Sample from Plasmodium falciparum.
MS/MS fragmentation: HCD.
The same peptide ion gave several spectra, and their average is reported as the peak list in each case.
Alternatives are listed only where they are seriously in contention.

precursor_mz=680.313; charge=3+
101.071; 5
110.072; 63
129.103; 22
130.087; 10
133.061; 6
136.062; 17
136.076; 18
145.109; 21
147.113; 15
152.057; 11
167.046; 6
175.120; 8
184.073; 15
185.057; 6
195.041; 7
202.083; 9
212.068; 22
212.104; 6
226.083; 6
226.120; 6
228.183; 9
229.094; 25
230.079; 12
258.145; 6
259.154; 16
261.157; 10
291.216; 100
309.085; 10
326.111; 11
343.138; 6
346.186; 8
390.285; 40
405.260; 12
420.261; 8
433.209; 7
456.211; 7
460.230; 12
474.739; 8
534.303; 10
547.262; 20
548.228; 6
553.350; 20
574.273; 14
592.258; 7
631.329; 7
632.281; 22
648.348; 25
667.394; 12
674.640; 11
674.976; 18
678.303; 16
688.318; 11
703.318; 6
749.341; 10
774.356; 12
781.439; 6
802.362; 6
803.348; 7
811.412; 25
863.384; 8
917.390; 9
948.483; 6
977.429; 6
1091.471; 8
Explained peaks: 110.072 = imm. H, 136.076 = imm. Y, 145.109 = whole tag, 184.073 = int SN-H2O, 202.083 = int SN, 229.094 = int NN, 259.154 = b1, 291.216 = y1, 343.138 = int NNN, 346.186 = b2, 420.261 = y2, 474.739 = y6++, 534.303 = y3, 547.262 = b4, 648.348 = y4, 674.640 = precursor-NH3+++, 674.976 = precursor-NH3+++ isotope, 678.303 = b5, 749.341 = b6, 811.412 = y5, 863.384 = b7, 977.429 = b8, 1091.471 = b9
Match: [iTRAQ4plex]-NSSNMANNNHYNNEK[iTRAQ4plex] - 99%
Mods: an iTRAQ 4-plex tag on the N-terminus and an iTRAQ 4-plex tag on K15 | Chemical formula: C76[13C]6H127N27[15N]2O30S | Bonds covered: 13 of 14 | Order not shown by the fragments: S3-N4